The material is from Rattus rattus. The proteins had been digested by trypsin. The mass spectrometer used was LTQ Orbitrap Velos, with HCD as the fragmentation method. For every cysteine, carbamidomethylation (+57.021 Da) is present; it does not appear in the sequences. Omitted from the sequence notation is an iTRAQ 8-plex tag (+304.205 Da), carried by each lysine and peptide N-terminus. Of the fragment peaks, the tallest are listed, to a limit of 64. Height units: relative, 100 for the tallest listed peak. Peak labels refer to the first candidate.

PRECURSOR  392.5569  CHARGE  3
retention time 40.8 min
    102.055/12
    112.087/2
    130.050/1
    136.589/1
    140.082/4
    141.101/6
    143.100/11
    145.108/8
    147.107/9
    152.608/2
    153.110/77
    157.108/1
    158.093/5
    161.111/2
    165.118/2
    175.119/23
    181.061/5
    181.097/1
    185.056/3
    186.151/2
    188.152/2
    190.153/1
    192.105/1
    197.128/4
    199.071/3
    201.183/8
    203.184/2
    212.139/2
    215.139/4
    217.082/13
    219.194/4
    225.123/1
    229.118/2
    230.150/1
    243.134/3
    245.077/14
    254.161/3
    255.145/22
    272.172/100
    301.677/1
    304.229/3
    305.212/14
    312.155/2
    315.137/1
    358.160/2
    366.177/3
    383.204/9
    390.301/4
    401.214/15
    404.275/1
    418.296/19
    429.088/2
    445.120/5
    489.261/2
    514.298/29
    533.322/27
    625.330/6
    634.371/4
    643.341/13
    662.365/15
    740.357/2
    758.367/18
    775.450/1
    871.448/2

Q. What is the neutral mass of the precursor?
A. 1174.649 Da. Working: subtract the proton mass 1.00728 from the m/z, then multiply by 3.

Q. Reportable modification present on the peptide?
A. No, none.

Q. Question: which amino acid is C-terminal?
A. Arginine (R)

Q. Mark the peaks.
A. 175.119 -> y1 +R, 272.172 -> y2 +P, 136.589 -> y2++, 401.214 -> y3 +E, 514.298 -> y4 +L, 643.341 -> y5 +E, 758.367 -> y6 +D, 418.296 -> b1 +I, 533.322 -> b2 +D, 662.365 -> b3 +E, 775.450 -> b4 +L, 157.108 -> y1-H2O, 158.093 -> y1-NH3, 254.161 -> y2-H2O, 255.145 -> y2-NH3, 383.204 -> y3-H2O, 192.105 -> y3-H2O++, 625.330 -> y5-H2O, 740.357 -> y6-H2O, 390.301 -> a1, 634.371 -> a3, 215.139 -> EL-CO internal, 217.082 -> DE-CO internal, 225.123 -> EL-H2O internal, 243.134 -> EL internal, 245.077 -> DE internal, 358.160 -> DEL internal, 102.055 -> Imm-E, 112.087 -> Imm-R-NH3, 305.212 -> tag ion

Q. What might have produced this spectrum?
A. IDELEPR
Confidence in the match: near certain, 99%